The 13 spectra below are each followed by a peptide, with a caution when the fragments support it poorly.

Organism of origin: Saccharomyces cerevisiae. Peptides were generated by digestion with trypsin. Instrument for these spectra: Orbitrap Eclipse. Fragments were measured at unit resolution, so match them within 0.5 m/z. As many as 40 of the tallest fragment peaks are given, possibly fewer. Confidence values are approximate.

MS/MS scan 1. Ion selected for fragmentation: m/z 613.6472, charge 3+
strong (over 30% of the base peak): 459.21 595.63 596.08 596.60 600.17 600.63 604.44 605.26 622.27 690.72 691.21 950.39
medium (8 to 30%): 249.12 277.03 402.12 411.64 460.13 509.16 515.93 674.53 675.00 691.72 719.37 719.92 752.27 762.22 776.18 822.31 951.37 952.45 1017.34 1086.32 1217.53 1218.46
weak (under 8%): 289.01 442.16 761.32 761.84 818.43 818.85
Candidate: GFLDENDILSLYGLNR [fairly confident]
Molecular formula: C82H127N21O27 | Monoisotopic mass: 1837.9210 Da | Matched intensity: 42% | Bonds covered: 6 of 15 | Order not fixed by the main ion series: G1-L3, D4-L9, S10-L11, N15-R16
Fragment assignments:
- 289.01: y2
- 402.12: y3
- 411.64: y7²⁺
- 442.16: y4-NH3
- 459.21: y4
- 460.13: y4+i
- 509.16: b9²⁺
- 515.93: y9-H2O²⁺
- 600.17: b11-H2O²⁺
- 622.27: y5
- 690.72: b12²⁺
- 719.37: b13²⁺
- 752.27: y13-H2O²⁺
- 761.32: y13²⁺
- 776.18: b14²⁺
- 822.31: y7
- 1017.34: b9
- 1217.53: b11

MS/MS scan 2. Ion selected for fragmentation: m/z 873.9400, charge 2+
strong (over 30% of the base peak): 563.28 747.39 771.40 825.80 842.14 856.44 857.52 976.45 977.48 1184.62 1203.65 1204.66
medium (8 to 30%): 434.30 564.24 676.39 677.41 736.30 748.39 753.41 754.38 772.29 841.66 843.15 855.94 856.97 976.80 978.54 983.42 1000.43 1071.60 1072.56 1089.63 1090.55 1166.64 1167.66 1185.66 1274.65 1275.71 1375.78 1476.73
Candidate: LIDMAVKNPEYNPDK [tentative]
Fragment assignments:
- 747.39: y6-H2O
- 748.39: y6-H2O+i
- 753.41: b7-H2O
- 754.38: b7-NH3
- 771.40: b7
- 772.29: b7+i
- 976.45: y8
- 1203.65: y10
- 1204.66: y10+i
- 1274.65: y11 or b11

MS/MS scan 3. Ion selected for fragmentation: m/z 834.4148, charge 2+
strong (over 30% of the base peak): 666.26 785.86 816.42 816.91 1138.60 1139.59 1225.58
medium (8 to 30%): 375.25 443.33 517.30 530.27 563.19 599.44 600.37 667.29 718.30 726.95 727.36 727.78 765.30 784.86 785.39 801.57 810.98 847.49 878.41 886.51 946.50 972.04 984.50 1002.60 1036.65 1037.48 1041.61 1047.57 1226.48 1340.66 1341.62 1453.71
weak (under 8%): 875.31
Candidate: ITIDSPYLVCTEGEK [fairly confident]
Fragment assignments:
- 443.33: b4
- 530.27: b5
- 563.19: y5
- 599.44: a6
- 666.26: y6
- 667.29: y6+i
- 727.36: y13²⁺
- 765.30: y7
- 875.31: a8
- 878.41: y8
- 984.50: b9-H2O
- 1002.60: b9
- 1041.61: y9
- 1138.60: y10
- 1139.59: y10+i
- 1225.58: y11
- 1226.48: y11+i
- 1340.66: y12
- 1341.62: y12+i
- 1453.71: y13

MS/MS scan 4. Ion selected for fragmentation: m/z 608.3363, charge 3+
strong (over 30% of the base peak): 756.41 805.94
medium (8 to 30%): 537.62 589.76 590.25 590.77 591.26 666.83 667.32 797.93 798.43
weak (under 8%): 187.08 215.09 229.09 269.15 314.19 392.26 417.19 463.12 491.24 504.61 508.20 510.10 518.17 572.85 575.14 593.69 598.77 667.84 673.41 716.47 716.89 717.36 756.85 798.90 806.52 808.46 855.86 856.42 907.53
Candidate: LDYVLALKVEDFLER [fairly confident]
Molecular formula: C85H135N19O25 | Monoisotopic mass: 1821.9877 Da | Matched intensity: 15% | Bonds covered: 8 of 14 | Order not fixed by the main ion series: L1-D2, L5-A6, D11-R15
Fragment assignments:
- 229.09: b2
- 392.26: b3
- 491.24: b4
- 518.17: y8²⁺
- 572.85: b10²⁺
- 575.14: y9²⁺
- 667.32: y11²⁺
- 716.47: y12²⁺
- 797.93: y13²⁺
- 808.46: y6
- 907.53: y7

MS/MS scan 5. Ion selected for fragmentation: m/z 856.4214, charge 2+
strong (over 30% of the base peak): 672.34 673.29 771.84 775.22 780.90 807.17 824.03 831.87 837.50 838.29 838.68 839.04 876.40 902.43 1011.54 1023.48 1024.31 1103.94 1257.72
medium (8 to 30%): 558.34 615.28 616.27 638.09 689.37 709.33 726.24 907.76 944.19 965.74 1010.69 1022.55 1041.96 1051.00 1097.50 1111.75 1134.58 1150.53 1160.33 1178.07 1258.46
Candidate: LDLISFFTCGPDEVR [fairly confident]
Fragment assignments:
- 615.28: y5
- 672.34: y6
- 689.37: b6
- 775.22: y7
- 876.40: y8
- 1022.55: b9-H2O
- 1023.48: y9
- 1024.31: y9+i
- 1097.50: b10
- 1257.72: y11

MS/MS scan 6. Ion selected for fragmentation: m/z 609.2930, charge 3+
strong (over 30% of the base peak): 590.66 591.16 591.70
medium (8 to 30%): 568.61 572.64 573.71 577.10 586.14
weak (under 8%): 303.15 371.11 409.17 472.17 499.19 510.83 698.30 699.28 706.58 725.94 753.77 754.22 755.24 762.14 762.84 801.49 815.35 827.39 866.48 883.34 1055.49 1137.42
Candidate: NQQQQQQQQQQQQR [fairly confident]
Molecular formula: C70H116N30O28 | Monoisotopic mass: 1824.8575 Da | Matched intensity: 33% | Bonds covered: 6 of 13 | Order not fixed by the main ion series: N1-Q3, Q13-R14
Fragment assignments:
- 303.15: y2
- 371.11: b3
- 499.19: b4
- 591.70: y9-NH3²⁺ or y9-H2O²⁺
- 698.30: b11²⁺
- 815.35: y6
- 883.34: b7

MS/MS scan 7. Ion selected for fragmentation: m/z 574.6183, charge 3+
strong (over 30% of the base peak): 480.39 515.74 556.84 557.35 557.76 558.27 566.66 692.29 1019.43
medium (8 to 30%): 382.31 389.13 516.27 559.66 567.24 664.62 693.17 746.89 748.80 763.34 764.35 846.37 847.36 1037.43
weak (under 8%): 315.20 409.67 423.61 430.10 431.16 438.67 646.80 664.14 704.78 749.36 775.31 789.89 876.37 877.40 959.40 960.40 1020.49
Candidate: KATVDECVLADFDPAK [fairly confident]
Fragment assignments:
- 315.20: y3
- 382.31: y7²⁺ or b4-H2O
- 423.61: b8²⁺
- 438.67: y8²⁺
- 480.39: b9²⁺
- 515.74: b10²⁺
- 646.80: b12²⁺
- 692.29: y6
- 693.17: y6+i
- 704.78: b13²⁺
- 763.34: y7
- 764.35: y7+i
- 846.37: b8
- 847.36: b8+i
- 876.37: y8
- 959.40: b9

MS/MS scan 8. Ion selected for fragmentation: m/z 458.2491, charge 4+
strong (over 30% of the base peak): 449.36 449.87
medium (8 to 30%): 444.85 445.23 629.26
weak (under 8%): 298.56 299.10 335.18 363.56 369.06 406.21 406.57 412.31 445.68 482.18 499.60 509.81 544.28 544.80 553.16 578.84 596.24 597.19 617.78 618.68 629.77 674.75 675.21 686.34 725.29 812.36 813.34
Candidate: QKHSITLIPSENFTSK [fairly confident]
Molecular formula: C81H132N22O26 | Monoisotopic mass: 1828.9683 Da | Matched intensity: 43% | Bonds covered: 4 of 15 | Order not fixed by the main ion series: Q1-S10, T14-K16
Fragment assignments:
- 335.18: y3
- 449.87: b12³⁺
- 482.18: y4
- 596.24: y5
- 597.19: y5+i
- 617.78: b11²⁺
- 725.29: y6

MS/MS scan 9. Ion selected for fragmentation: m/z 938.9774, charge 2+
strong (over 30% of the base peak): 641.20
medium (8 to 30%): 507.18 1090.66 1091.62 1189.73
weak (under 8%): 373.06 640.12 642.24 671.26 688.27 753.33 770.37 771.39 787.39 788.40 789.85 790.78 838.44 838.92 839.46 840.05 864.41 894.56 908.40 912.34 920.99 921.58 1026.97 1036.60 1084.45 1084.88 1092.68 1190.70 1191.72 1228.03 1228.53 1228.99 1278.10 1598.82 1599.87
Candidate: SDANSNVVPVGCLYTPLK [tentative]
Fragment assignments:
- 671.26: b7-NH3
- 688.27: b7
- 770.37: b8-NH3
- 771.39: b8-NH3+i
- 787.39: b8
- 788.40: b8+i
- 894.56: y8
- 1090.66: y10
- 1091.62: y10+i
- 1189.73: y11
- 1190.70: y11+i

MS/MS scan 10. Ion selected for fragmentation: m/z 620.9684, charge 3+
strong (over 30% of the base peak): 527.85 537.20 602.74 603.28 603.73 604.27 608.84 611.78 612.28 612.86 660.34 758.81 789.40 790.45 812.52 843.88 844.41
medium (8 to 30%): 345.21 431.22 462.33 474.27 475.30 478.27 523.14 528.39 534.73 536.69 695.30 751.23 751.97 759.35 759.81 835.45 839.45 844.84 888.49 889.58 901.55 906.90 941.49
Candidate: VHACIGGTSFVEDAEGLR [fairly confident]
Fragment assignments:
- 345.21: y3
- 474.27: y4
- 478.27: b10-H2O²⁺
- 537.20: b11²⁺
- 612.28: y11²⁺
- 660.34: y6
- 758.81: b15²⁺
- 789.40: y7
- 790.45: y7+i
- 843.88: b17²⁺
- 888.49: y8
- 889.58: y8+i

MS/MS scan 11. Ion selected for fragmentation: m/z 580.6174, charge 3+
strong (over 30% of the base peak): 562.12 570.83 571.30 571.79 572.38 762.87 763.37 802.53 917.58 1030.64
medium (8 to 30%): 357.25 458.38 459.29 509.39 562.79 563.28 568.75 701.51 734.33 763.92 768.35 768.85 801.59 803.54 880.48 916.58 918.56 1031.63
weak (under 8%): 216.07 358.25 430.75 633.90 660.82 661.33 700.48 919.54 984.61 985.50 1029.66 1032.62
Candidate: SKGFGFVHFEEEGAAK [fairly confident]
Molecular formula: C80H114N20O24 | Monoisotopic mass: 1738.8315 Da | Matched intensity: 16% | Bonds covered: 6 of 15 | Order not fixed by the main ion series: S1-K2, G5-V7, F9-E10, E11-K16
Fragment assignments:
- 216.07: b2
- 430.75: b8²⁺
- 509.39: y9²⁺
- 568.75: b10²⁺
- 660.82: y12²⁺
- 734.33: y13²⁺
- 762.87: y14²⁺
- 880.48: y8

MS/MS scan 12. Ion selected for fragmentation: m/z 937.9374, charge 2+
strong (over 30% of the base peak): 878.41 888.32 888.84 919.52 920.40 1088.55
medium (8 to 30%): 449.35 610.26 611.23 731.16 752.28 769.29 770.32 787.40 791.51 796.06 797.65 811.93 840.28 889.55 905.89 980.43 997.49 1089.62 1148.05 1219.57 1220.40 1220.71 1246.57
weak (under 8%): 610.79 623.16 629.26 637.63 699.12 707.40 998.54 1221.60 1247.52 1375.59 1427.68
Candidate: ASGLGNEGTPIGNEESTNK [fairly confident]
Molecular formula: C75H123N23O33 | Monoisotopic mass: 1873.8654 Da | Matched intensity: 30% | Bonds covered: 6 of 18 | Order not fixed by the main ion series: A1-N6, G8-T9, P10-I11, G12-N13, S16-K19
Fragment assignments:
- 449.35: y4
- 629.26: b7
- 707.40: y6
- 769.29: b9-H2O
- 787.40: b9
- 878.41: y8
- 980.43: b11-NH3
- 997.49: b11
- 998.54: b11+i
- 1088.55: y10
- 1089.62: y10+i
- 1246.57: y12
- 1247.52: y12+i
- 1375.59: y13

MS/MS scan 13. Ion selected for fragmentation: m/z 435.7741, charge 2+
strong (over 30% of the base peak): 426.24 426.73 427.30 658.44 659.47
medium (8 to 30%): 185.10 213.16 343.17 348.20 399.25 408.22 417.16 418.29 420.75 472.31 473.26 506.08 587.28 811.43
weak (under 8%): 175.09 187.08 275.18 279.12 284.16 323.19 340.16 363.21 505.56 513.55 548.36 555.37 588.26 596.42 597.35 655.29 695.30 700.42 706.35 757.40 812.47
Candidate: LVGQVVGAK [tentative]
Fragment assignments:
- 185.10: a2
- 213.16: b2
- 275.18: y3
- 426.73: parent-H2O²⁺
- 596.42: b6
- 658.44: y7
- 659.47: y7+i
- 706.35: b8-H2O
- 757.40: y8